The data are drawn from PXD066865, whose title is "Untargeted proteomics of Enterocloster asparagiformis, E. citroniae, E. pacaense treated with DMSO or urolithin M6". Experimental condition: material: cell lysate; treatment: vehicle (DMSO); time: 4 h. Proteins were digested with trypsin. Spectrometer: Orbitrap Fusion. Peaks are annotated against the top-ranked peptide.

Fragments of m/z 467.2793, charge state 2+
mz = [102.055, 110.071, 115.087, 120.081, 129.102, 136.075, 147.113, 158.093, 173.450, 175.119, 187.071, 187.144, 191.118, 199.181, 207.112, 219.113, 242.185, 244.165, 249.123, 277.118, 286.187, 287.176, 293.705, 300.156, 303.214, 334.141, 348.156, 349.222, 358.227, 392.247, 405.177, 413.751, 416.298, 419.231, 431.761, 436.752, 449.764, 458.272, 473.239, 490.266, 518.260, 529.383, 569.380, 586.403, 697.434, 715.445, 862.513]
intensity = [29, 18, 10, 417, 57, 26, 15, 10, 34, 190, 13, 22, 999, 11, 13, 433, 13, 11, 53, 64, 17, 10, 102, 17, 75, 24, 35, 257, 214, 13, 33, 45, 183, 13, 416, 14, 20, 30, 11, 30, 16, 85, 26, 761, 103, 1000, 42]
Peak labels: 175.12 [y1]; 303.21 [y2]; 416.30 [y3]; 529.38 [y4]; 586.40 [y5]; 293.71 [y5++]; 715.45 [y6]; 358.23 [y6++]; 862.51 [y7]; 431.76 [y7++]; 219.11 [b2]; 348.16 [b3]; 405.18 [b4]; 518.26 [b5]; 158.09 [y1-NH3]; 286.19 [y2-NH3]; 569.38 [y5-NH3]; 697.43 [y6-H2O]; 349.22 [y6-H2O++]; 191.12 [a2]; 490.27 [a5]; 458.27 [p-H2O++]; 187.07 [internal EG]; 242.19 [internal LK]; 249.12 [internal FE-CO]; 277.12 [internal FE]; 300.16 [internal EGL]; 334.14 [internal FEG]; 102.06 [imm(E)]; 120.08 [imm(F)]
What it could be:
- AFEGLLKR 99%
Mods: none | Chemical formula: C43H72N12O11 | Monoisotopic mass: 932.5444 Da | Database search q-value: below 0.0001